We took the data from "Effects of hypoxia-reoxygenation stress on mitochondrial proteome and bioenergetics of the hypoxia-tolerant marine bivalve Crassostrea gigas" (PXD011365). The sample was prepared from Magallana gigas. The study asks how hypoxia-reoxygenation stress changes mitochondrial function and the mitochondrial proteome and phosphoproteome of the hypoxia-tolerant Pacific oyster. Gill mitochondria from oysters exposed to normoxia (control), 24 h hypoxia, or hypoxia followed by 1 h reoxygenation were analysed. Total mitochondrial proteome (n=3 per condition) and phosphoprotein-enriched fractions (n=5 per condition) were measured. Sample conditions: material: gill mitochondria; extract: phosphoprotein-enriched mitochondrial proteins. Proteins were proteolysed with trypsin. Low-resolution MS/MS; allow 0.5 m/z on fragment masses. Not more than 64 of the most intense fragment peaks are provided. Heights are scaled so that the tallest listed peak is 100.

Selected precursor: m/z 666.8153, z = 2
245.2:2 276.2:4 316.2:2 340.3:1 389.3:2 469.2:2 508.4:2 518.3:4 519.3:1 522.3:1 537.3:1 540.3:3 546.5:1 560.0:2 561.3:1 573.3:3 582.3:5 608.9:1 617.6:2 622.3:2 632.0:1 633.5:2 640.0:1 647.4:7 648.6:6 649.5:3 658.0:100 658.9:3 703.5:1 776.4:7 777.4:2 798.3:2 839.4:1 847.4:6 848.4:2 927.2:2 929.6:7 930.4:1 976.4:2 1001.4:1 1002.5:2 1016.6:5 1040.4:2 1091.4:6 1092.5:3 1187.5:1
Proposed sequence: QIDEAEEEITR, high, 99%
Precursor error: -3.3 ppm | Share of listed intensity explained: 67% | Bond coverage: 6 of 10 | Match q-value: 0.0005 | Measured neutral mass: 1331.616 Da | Stretches of unproven order: Q1-I2, D3-E4, E8-I9, T10-R11
Peak assignments: y2 at 276.2, b4-17 at 469.2, y4 at 518.3, y4 isotope at 519.3, b5-17 at 540.3, y5 at 647.4, precursor-18^2 at 658.0, y6 at 776.4, y6 isotope at 777.4, y7 at 847.4, y7 isotope at 848.4, y9 at 1091.4, y9 isotope at 1092.5